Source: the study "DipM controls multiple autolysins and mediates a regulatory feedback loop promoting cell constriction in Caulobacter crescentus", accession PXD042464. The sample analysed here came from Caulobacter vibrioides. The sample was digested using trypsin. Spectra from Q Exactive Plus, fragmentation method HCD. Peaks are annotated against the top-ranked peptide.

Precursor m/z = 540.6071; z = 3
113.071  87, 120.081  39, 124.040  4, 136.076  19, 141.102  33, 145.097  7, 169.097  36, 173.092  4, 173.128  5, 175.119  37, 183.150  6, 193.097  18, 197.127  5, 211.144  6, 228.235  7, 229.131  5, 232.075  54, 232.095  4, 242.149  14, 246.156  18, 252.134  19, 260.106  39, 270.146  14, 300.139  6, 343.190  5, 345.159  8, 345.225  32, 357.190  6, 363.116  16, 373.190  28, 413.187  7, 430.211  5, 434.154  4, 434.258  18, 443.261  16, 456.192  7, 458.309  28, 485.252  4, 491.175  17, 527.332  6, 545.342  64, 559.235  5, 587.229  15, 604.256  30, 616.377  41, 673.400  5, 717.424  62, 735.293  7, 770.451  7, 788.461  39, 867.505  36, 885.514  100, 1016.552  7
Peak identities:
* 141.102 = int(PA-CO)
* 145.097 = int(AT-CO)
* 169.097 = int(PA)
* 173.092 = int(AT)
* 175.119 = y1+
* 229.131 = y2-NH3+
* 232.075 = b2+
* 242.149 = int(QL)
* 246.156 = y2+
* 252.134 = int(PAT-H2O)
* 260.106 = int(MQ)
* 270.146 = int(PAT)
* 300.139 = int(MPA)
* 345.225 = y3+
* 363.116 = b3+
* 373.190 = int(MQL)
* 434.258 = y9-H2O++
* 443.261 = y9++
* 458.309 = y4+
* 491.175 = b4+
* 527.332 = y5-H2O+
* 545.342 = y5+
* 587.229 = b5-NH3+
* 604.256 = b5+
* 616.377 = y6+
* 717.424 = y7+
* 735.293 = b6+
* 770.451 = y8-H2O+
* 788.461 = y8+
* 867.505 = y9-H2O+
* 885.514 = y9+
* 1016.552 = y10+
Potential peptides: {"(+43.01)-GMMQLMPATASLVAR": "85%"}
Modifications: carbamylation on the N-terminus | Precursor mass error: +0.1 ppm | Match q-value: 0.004 | From protein: Soluble lytic murein transglycosylase SdpA (sdpA, A0A0H3C7P1) | Location: 554-568